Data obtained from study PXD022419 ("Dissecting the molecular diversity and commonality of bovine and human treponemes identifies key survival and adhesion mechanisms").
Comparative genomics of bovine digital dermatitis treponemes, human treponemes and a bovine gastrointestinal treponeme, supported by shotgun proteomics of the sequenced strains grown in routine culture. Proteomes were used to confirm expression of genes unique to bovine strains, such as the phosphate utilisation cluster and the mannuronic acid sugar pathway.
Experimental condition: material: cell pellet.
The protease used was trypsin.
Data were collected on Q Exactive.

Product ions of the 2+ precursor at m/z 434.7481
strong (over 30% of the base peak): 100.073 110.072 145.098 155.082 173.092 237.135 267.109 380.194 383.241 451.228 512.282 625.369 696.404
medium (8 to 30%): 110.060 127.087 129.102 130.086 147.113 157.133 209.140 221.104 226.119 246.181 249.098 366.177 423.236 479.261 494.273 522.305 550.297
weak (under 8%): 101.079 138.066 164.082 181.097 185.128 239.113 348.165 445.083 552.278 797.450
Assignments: 110.072 [H immonium]; 129.102 [y(1)-H2O]; 130.086 [y(1)-NH3]; 145.098 [a(2)]; 147.113 [y(1)]; 155.082 [b(2)-H2O]; 157.133 [internal AI-CO]; 173.092 [b(2)]; 185.128 [internal AI]; 209.140 [internal HV-CO]; 226.119 [b(3)-H2O]; 237.135 [internal HV]; 239.113 [internal EH-CO]; 246.181 [y(2)]; 249.098 [internal EH-H2O]; 267.109 [internal EH]; 348.165 [internal EHV-H2O]; 366.177 [internal EHV]; 380.194 [internal IEH]; 383.241 [y(3)]; 451.228 [internal AIEH]; 479.261 [internal IEHV]; 494.273 [y(4)-H2O]; 512.282 [y(4)]; 625.369 [y(5)]; 696.404 [y(6)]; 797.450 [y(7)]
Best hit: ATAIEHVK, 99%
Intensity explained: 80%
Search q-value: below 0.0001